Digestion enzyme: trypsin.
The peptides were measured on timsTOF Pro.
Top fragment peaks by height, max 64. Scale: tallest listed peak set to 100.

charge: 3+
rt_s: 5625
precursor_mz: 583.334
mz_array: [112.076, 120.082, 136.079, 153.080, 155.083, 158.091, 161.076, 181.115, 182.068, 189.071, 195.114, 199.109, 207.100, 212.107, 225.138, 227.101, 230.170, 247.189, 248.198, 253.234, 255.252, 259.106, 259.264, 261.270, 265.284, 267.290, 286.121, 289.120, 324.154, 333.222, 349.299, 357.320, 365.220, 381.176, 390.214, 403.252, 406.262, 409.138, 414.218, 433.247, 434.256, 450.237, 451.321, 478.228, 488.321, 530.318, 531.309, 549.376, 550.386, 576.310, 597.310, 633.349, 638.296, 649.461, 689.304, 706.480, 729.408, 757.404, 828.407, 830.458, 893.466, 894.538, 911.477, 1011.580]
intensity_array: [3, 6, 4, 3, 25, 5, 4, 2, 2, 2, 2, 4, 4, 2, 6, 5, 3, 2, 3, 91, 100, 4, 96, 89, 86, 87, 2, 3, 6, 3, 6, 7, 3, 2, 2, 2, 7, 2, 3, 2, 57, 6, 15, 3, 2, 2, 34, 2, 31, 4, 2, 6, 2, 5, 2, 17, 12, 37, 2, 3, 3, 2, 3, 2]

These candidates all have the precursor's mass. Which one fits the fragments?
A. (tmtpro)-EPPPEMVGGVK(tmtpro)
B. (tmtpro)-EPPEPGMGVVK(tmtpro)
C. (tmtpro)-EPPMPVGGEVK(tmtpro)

B, peptide (tmtpro)-EPPEPGMGVVK(tmtpro).

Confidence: 0.99
Peak annotations: 286.12 internal PGM, 324.15 internal PPE, 381.18 internal PEPG, 406.26 a1, 434.26 b1, 451.32 y1, 478.23 internal PPEPG, 531.31 b2, 550.39 y2, 649.46 y3, 706.48 y4, 729.41 a4, 757.40 b4, 893.47 b6-H2O, 894.54 y6, 911.48 b6